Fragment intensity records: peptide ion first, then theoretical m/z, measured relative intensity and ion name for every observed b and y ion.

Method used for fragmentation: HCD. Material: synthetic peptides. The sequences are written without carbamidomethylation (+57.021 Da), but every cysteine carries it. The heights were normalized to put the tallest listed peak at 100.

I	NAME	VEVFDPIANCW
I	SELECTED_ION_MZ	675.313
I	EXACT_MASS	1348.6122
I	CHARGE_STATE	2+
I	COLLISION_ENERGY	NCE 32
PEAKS
205.097 Th, 42 "y1"
229.118 Th, 100 "b2"
328.187 Th, 23 "b3"
365.128 Th, 42 "y2"
479.171 Th, 7 "y3"
550.208 Th, 9 "y4"
590.282 Th, 7 "b5"
760.345 Th, 11 "y6"
800.419 Th, 6 "b7"

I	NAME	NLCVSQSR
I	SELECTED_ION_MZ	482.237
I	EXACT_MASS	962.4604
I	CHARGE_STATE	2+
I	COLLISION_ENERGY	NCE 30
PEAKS
175.119 Th, 3 "y1"
228.134 Th, 13 "b2"
262.151 Th, 3 "y2"
368.674 Th, 6 "y6++"
388.165 Th, 9 "b3"
390.210 Th, 4 "y3"
425.216 Th, 3 "y7++"
477.242 Th, 35 "y4"
576.310 Th, 41 "y5"
736.341 Th, 100 "y6"
849.425 Th, 1 "y7"

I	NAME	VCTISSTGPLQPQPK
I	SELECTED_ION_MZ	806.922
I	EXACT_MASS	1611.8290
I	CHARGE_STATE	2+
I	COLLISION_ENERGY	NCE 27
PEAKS
147.113 Th, 1 "y1"
244.166 Th, 30 "y2"
260.106 Th, 37 "b2"
361.154 Th, 36 "b3"
372.224 Th, 2 "y3"
469.277 Th, 73 "y4"
474.238 Th, 8 "b4"
561.270 Th, 5 "b5"
570.306 Th, 1 "y11++"
597.336 Th, 7 "y5"
648.302 Th, 1 "b6"
677.372 Th, 1 "y13++"
749.350 Th, 2 "b7"
757.388 Th, 3 "y14++"
806.371 Th, 8 "b8"
807.472 Th, 35 "y7"
864.494 Th, 62 "y8"
965.541 Th, 38 "y9"
1052.573 Th, 47 "y10"
1139.605 Th, 100 "y11"
1144.567 Th, 6 "b11"
1252.690 Th, 27 "y12"
1353.737 Th, 48 "y13"
1369.678 Th, 3 "b13"

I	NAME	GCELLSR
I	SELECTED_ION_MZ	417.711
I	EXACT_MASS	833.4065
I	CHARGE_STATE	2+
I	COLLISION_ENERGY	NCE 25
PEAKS
175.119 Th, 6 "y1"
218.059 Th, 37 "b2"
244.663 Th, 1 "y4++"
262.151 Th, 17 "y2"
347.102 Th, 14 "b3"
375.235 Th, 31 "y3"
389.200 Th, 9 "y6++"
460.186 Th, 3 "b4"
488.319 Th, 43 "y4"
573.270 Th, 1 "b5"
617.362 Th, 100 "y5"

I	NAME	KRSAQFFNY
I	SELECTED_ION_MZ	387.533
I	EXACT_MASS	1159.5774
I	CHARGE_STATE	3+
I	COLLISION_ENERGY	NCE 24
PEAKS
182.081 Th, 38 "y1"
222.140 Th, 1 "b4++"
285.203 Th, 1 "b2"
286.169 Th, 6 "b5++"
296.124 Th, 1 "y2"
359.703 Th, 100 "b6++"
433.238 Th, 73 "b7++"
443.272 Th, 1 "b4"
490.259 Th, 73 "b8++"
571.331 Th, 7 "b5"
718.399 Th, 11 "b6"
865.468 Th, 2 "b7"

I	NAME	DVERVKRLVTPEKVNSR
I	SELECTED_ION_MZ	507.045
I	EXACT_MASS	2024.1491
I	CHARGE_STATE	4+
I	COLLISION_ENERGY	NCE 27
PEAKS
175.119 Th, 9 "y1"
238.135 Th, 16 "y4++"
262.151 Th, 9 "y2"
300.161 Th, 3 "b5++"
302.182 Th, 26 "y5++"
376.194 Th, 64 "y3"
399.575 Th, 2 "b10+++"
415.230 Th, 8 "y7++"
431.926 Th, 11 "b11+++"
442.259 Th, 6 "b7++"
465.754 Th, 3 "y8++"
474.940 Th, 8 "b12+++"
475.262 Th, 93 "y4"
498.801 Th, 9 "b8++"
517.639 Th, 23 "b13+++"
550.661 Th, 27 "b14+++"
561.344 Th, 4 "y14+++"
571.830 Th, 4 "y10++"
588.676 Th, 4 "b15+++"
598.859 Th, 19 "b10++"
603.357 Th, 18 "y5"
604.359 Th, 7 "y15+++"
711.907 Th, 100 "b12++"
732.400 Th, 4 "y6"
775.954 Th, 36 "b13++"

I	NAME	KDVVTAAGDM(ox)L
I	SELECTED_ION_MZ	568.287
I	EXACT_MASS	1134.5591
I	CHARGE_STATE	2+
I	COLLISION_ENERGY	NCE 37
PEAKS
132.102 Th, 99 "y1"
244.129 Th, 97 "b2"
279.137 Th, 32 "y2"
343.198 Th, 100 "b3"
394.164 Th, 18 "y3"
442.266 Th, 91 "b4"
451.186 Th, 15 "y4"
522.223 Th, 18 "y5"
543.314 Th, 31 "b5"
614.351 Th, 84 "b6"
685.388 Th, 66 "b7"
742.409 Th, 43 "b8"
857.436 Th, 100 "b9"
1004.472 Th, 21 "b10"

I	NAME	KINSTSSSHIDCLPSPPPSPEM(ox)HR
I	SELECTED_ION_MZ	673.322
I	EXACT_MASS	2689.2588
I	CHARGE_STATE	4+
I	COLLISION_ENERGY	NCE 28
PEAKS
175.119 Th, 6 "y1"
343.158 Th, 10 "y5++"
435.200 Th, 7 "y7++"
471.736 Th, 3 "b9++"
481.901 Th, 2 "b13+++"
483.727 Th, 30 "y8++"
528.278 Th, 4 "b10++"
532.253 Th, 100 "y9++"
543.263 Th, 5 "b15+++"
585.791 Th, 7 "b11++"
624.296 Th, 3 "y11++"
665.806 Th, 41 "b12++"
669.326 Th, 11 "b19+++"
685.309 Th, 17 "y5"
722.348 Th, 62 "b13++"
770.875 Th, 5 "b14++"
772.341 Th, 8 "y6"
814.391 Th, 75 "b15++"
862.917 Th, 4 "b16++"
869.393 Th, 54 "y7"
942.464 Th, 4 "b9"
966.446 Th, 37 "y8"
1055.548 Th, 3 "b10"
1063.499 Th, 4 "y9"
1150.531 Th, 2 "y10"
1443.690 Th, 3 "b13"

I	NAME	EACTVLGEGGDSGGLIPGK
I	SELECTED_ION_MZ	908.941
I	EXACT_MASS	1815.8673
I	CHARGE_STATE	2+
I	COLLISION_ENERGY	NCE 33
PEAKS
147.113 Th, 6 "y1"
201.087 Th, 2 "b2"
204.134 Th, 12 "y2"
301.187 Th, 100 "y3"
361.118 Th, 6 "b3"
414.271 Th, 10 "y4"
422.232 Th, 1 "y9++"
462.165 Th, 5 "b4"
527.355 Th, 1 "y5"
561.234 Th, 5 "b5"
584.377 Th, 1 "y6"
641.398 Th, 1 "y7"
674.318 Th, 2 "b6"
728.430 Th, 4 "y8"
860.382 Th, 1 "b8"
900.479 Th, 2 "y10"
917.403 Th, 1 "b9"
957.500 Th, 9 "y11"
1086.543 Th, 3 "y12"
1089.452 Th, 1 "b11"
1143.564 Th, 15 "y13"
1176.484 Th, 1 "b12"
1256.648 Th, 11 "y14"
1290.527 Th, 1 "b14"
1355.717 Th, 2 "y15"
1403.611 Th, 1 "b15"
1456.764 Th, 1 "y16"
1516.695 Th, 1 "b16"

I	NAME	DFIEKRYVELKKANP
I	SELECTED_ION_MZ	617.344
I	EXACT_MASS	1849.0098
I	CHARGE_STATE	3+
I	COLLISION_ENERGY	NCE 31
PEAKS
116.071 Th, 100 "y1"
263.103 Th, 50 "b2"
376.187 Th, 15 "b3"
395.216 Th, 6 "b6++"
429.246 Th, 11 "y4"
670.425 Th, 8 "y6"
673.401 Th, 21 "y11++"
711.393 Th, 13 "b11++"
737.922 Th, 63 "y12++"
775.440 Th, 16 "b12++"
794.464 Th, 44 "y13++"
810.959 Th, 33 "b13++"
867.981 Th, 65 "b14++"